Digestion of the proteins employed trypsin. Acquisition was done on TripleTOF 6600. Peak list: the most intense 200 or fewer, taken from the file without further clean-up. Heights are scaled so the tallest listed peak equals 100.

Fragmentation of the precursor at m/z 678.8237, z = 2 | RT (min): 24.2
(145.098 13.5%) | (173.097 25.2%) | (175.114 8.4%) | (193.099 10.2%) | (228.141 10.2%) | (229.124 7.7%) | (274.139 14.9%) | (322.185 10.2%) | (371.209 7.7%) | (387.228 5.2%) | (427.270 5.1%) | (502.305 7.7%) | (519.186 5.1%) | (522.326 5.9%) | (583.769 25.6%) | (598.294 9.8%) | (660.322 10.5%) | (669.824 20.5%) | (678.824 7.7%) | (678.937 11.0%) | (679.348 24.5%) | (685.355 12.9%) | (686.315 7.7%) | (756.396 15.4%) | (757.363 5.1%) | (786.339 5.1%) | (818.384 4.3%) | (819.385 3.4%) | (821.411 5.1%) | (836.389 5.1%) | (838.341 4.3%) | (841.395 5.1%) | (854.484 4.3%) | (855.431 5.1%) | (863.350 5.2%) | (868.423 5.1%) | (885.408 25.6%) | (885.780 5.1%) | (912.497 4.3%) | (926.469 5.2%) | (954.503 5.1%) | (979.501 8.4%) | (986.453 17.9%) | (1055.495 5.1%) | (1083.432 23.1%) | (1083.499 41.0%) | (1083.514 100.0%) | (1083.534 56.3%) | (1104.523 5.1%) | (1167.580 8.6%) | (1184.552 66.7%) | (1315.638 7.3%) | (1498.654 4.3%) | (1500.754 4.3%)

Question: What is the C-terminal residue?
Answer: Arginine, written R.

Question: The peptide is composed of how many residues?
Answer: Peptide length = 12 residues.

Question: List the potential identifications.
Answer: TATPTEASFEFR (0.99)

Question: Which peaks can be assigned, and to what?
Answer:
145.098: a2
173.097: b2
175.114: y1
274.139: b3
322.185: y2
583.769: y10-H2O++
598.294: y4
669.824: precursor-H2O++
678.824: precursor++
885.408: y7
986.453: y8
1083.514: y9
1184.552: y10